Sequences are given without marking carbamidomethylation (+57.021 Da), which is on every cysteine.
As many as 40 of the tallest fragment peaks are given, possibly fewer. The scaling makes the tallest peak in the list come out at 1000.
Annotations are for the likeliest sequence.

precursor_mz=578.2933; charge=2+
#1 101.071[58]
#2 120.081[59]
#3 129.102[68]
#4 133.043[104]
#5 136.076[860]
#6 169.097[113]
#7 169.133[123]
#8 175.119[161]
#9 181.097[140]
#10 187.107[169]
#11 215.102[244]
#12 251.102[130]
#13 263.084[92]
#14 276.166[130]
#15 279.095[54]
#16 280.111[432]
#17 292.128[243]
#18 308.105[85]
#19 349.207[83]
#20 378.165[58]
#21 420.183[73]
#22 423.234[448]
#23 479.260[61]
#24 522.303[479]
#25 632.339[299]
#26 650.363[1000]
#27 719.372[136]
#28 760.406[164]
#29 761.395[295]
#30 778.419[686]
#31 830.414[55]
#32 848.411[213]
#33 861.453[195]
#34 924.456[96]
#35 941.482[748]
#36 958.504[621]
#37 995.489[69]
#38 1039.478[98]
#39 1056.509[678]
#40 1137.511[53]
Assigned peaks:
175.12 → y1
276.17 → y2
423.23 → y3
522.30 → y4
650.36 → y5
778.42 → y6
941.48 → y7
1056.51 → y8
215.10 → b2
378.17 → b3
760.41 → y6-18
761.40 → y6-17
924.46 → y7-17
1039.48 → y8-17
187.11 → a2
251.10 → internal DY-28
279.10 → internal DY
292.13 → internal YQ
101.07 → imm Q
120.08 → imm F
136.08 → imm Y
Match: VDYQQVFTR
Confidence: 0.99
Modified residues: none
Formula: C52H78N14O16
Explained intensity: 69%

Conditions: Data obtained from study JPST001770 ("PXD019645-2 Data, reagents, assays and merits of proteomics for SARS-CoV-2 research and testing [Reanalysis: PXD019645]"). enzyme=trypsin. Run on Orbitrap Fusion Lumos.